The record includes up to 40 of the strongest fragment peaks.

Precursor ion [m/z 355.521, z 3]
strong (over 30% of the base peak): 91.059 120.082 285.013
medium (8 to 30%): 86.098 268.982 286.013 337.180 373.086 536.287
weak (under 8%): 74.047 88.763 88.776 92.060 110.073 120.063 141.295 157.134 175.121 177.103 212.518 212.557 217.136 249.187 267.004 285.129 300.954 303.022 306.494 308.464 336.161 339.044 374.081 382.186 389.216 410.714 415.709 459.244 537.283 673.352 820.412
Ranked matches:
- FPFHFVDR: 0.85
Monoisotopic mass: 1063.5240 Da | Intensity explained: 27% | Backbone bonds with an ion: 6 of 7 | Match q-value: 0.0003 | Protein: Small ribosomal subunit protein uS9m (MRPS9, P82933) | Protein positions: 315-322 | Specificity: one end was not made by the enzyme | Residues whose order the peaks leave open: V6-D7
Peak annotations: 120.08 [immonium F], 536.29 [y4+], 337.18 [y5++], 110.07 [immonium H], 673.35 [y5+], 217.14 [a2+], 175.12 [y1+], 389.22 [y3+], 410.71 [y6++], 459.24 [y7++], 820.41 [y6+], 306.49 [y7+++]

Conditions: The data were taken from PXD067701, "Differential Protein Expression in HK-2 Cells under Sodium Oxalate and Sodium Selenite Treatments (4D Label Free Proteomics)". The biological source of the sample is Homo sapiens. Enzymatic digestion was performed using trypsin. Acquisition details: instrument Q Exactive, fragmentation HCD.